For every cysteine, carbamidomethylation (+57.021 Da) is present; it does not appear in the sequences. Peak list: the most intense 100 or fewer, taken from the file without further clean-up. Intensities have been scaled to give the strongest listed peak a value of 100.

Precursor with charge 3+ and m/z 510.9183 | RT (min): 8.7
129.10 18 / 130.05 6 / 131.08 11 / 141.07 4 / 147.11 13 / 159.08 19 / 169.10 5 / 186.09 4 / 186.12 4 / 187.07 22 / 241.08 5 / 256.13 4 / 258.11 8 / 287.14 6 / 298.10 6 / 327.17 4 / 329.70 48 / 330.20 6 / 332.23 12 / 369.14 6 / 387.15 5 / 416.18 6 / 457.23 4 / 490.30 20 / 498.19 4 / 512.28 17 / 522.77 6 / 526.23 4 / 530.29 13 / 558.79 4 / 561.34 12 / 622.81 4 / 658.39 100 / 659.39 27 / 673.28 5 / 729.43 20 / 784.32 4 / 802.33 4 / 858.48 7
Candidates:
1. TGQEAGEEAPASAGKK, probability 99%
PTMs: none | Error: +0.6 ppm | Explained intensity: 90% | Backbone bonds with an ion: 11 of 15 | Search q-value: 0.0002 | Protein match: Cell growth-regulating nucleolar protein (LOC606831, A0A8C0SSF9) | Position in protein: 226-241 | Organism: Canis lupus | Observed mass: 1529.733 Da | Residues the ladder does not order: T1-G2, G6-E7, S12-A13, G14-K15
What each peak is: y1-H2O = 129.10 | a2 = 131.08 | b2-H2O = 141.07 | y1 = 147.11 | b2 = 159.08 | int. AP = 169.10 | int. GQ = 186.09 | int. GK = 186.12 | int. GE = 187.07 | int. PAS = 256.13 | int. QE = 258.11 | b3 = 287.14 | int. APAS = 327.17 | y7(2+) = 329.70 | y7(2+)+i = 330.20 | y3 = 332.23 | int. EAGE = 387.15 | b4 = 416.18 | y5 = 490.30 | int. PASAGK = 512.28 | y11(2+) = 522.77 | b6-H2O = 526.23 | y6 = 561.34 | y13(2+) = 622.81 | y7 = 658.39 | y7+i = 659.39 | b7 = 673.28 | y8 = 729.43 | b8-H2O = 784.32 | b8 = 802.33 | y9 = 858.48

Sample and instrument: Species of origin: Canis lupus familiaris. Proteins were subjected to digestion with trypsin. Which instrument? Q Exactive.